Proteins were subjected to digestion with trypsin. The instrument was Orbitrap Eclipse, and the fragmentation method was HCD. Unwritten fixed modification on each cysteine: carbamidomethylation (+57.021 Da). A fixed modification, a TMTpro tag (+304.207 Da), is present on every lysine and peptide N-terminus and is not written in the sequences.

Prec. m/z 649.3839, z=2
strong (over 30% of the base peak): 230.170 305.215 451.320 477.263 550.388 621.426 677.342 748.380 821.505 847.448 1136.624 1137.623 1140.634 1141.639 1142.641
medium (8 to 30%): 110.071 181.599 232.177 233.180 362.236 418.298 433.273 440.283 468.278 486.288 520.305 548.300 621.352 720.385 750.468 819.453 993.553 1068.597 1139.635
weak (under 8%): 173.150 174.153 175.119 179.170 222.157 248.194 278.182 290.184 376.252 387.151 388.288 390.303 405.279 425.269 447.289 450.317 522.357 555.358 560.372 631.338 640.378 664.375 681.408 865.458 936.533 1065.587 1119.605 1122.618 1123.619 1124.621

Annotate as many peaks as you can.
451.320 (y1 +K), 550.388 (y2 +V), 621.426 (y3 +A), 750.468 (y4 +E), 821.505 (y5 +A), 936.533 (y6 +D), 362.236 (b1 +G), 477.263 (b2 +D), 548.300 (b3 +A), 677.342 (b4 +E), 748.380 (b5 +A), 847.448 (b6 +V), 520.305 (a3), 720.385 (a5), 819.453 (a6), 640.378 (precursor-H2O++), 387.151 (int DAEA), 305.215 (cleaved tag)

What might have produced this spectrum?
GDAEAVK (0.99)

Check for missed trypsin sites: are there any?
It has none.